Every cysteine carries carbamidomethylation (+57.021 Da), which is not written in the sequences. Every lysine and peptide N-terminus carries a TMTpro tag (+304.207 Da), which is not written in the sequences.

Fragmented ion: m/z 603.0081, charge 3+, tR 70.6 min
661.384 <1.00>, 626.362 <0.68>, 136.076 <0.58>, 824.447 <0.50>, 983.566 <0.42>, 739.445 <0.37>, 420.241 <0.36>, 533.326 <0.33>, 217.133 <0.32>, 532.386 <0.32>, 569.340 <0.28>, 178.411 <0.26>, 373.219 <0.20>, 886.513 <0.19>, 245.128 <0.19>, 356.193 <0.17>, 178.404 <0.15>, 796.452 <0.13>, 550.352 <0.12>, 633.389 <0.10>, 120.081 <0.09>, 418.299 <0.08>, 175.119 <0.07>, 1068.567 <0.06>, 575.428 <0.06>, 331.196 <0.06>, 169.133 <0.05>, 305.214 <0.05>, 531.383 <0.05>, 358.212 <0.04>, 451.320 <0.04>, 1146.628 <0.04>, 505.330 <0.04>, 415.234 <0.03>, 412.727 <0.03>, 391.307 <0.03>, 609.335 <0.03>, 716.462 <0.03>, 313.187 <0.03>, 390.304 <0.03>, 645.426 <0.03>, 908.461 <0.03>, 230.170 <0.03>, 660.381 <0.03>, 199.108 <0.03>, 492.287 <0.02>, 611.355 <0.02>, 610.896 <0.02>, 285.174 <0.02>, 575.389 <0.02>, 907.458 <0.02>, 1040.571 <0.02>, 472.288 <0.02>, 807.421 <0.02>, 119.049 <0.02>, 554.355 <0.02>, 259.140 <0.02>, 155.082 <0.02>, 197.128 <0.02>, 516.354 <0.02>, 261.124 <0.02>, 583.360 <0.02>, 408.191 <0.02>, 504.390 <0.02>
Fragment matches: b3 661.384, y6 626.362, imm Y 136.076, b4 824.447, y9 983.566, y7 739.445, b1 420.241, b2 533.326, PF-CO internal 217.133, y5 569.340, y3 373.219, y8 886.513, PF internal 245.128, y3-NH3 356.193, a4 796.452, a3 633.389, imm F 120.081, y1 175.119, b6 1068.567, PV-CO internal 169.133, cleaved tag 305.214, PFL internal 358.212, y10 1146.628, a2 505.330, PFLG internal 415.234, y6-NH3 609.335, PT internal 199.108, y9^2+ 492.287, PFLGPV internal 611.355, y5^2+ 285.174, a6 1040.571, y4 472.288, b4-NH3 807.421, y2-NH3 259.140, GP internal 155.082, PV internal 197.128, YP internal 261.124, YPF internal 408.191
Matches:
1) DIQYPFLGPVPTR (0.99)
PTMs: only the fixed ones
Molecular formula: C79[13C]7H132N18[15N]2O22
Matched intensity: 81%
Bond coverage: 11 of 12
Organism: Homo sapiens
Residues whose order the peaks leave open: P11-T12

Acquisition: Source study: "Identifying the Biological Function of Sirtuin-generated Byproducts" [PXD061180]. The analysed material came from Homo sapiens. Proteins were proteolysed with trypsin. MS instrument: Orbitrap Fusion Lumos | fragmentation: HCD.